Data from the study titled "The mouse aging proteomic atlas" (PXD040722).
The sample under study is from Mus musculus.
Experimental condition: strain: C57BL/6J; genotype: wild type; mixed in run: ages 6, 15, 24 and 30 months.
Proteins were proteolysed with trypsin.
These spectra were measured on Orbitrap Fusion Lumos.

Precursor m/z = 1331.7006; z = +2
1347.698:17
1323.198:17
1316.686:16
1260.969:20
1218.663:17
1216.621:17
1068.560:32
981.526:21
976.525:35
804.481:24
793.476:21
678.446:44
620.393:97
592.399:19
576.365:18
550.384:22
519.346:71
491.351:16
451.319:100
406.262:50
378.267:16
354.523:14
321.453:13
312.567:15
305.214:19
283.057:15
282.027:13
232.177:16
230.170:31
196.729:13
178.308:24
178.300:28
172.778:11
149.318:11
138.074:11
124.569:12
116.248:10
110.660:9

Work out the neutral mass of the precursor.
Evaluating 2 × (m/z − 1.00728) gives 2661.387 Da.

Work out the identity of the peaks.
y1 = 451.319 | y2 = 550.384 | y3 = 678.446 | y4 = 793.476 | y6 = 981.526 | y7 = 1068.560 | y9 = 1316.686 | b1 = 406.262 | b2 = 519.346 | b3 = 620.393 | b5 = 804.481 | b7 = 976.525 | a1 = 378.267 | a2 = 491.351 | a3 = 592.399 | precursor-NH3 2+ = 1323.198 | tag ion = 305.214

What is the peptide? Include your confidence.
[TMTpro]-TLTPSGDLQETFSGMDQVK[TMTpro], 0.99